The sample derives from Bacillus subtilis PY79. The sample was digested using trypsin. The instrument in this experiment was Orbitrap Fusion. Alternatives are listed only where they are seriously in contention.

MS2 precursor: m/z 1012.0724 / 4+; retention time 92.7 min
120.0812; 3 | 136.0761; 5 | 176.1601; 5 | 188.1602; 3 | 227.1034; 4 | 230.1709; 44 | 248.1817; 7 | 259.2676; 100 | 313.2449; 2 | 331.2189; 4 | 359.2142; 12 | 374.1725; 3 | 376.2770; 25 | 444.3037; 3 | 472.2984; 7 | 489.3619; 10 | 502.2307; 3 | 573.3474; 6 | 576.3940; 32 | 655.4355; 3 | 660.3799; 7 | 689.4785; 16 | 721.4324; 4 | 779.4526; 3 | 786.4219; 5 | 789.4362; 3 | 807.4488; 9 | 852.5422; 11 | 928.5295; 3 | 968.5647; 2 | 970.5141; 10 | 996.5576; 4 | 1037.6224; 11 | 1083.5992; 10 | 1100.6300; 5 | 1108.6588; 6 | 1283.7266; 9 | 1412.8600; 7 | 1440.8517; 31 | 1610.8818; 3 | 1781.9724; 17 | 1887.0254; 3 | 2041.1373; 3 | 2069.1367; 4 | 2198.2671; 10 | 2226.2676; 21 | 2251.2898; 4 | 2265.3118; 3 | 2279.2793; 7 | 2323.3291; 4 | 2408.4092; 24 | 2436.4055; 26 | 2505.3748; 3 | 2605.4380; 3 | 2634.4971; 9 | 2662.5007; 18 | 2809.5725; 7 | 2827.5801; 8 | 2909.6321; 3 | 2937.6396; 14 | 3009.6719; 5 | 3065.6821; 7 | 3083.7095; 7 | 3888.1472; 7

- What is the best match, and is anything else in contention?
  1. [+229.1629]-EITSFYLK[+229.1629]PEDSK[+229.1629]PLPEFQAGQYISIK[+229.1629]: 0.99

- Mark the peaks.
  m/z 120.0812: imm F
m/z 136.0761: imm Y
m/z 227.1034: internal PE
m/z 230.1709: intact tag
m/z 331.2189: a1
m/z 359.2142: b1
m/z 374.1725: internal PEF
m/z 376.2770: y1
m/z 444.3037: a2
m/z 472.2984: b2
m/z 489.3619: y2
m/z 502.2307: internal PEFQ
m/z 573.3474: b3
m/z 576.3940: y3
m/z 655.4355: internal SK[+229.1629]PL
m/z 660.3799: b4
m/z 689.4785: y4
m/z 779.4526: a5
m/z 786.4219: internal PEDSK[+229.1629]
m/z 789.4362: b5-H2O
m/z 807.4488: b5
m/z 852.5422: y5
m/z 970.5141: b6
m/z 1037.6224: y7
m/z 1083.5992: b7
m/z 1108.6588: y8
m/z 1412.8600: a8
m/z 1440.8517: b8
m/z 1781.9724: b11
m/z 2198.2671: a13
m/z 2226.2676: b13
m/z 2323.3291: b14
m/z 2408.4092: a15
m/z 2436.4055: b15
m/z 2605.4380: y19
m/z 2634.4971: a17
m/z 2662.5007: b17
m/z 2809.5725: b18
m/z 2909.6321: a19
m/z 2937.6396: b19
m/z 3065.6821: b21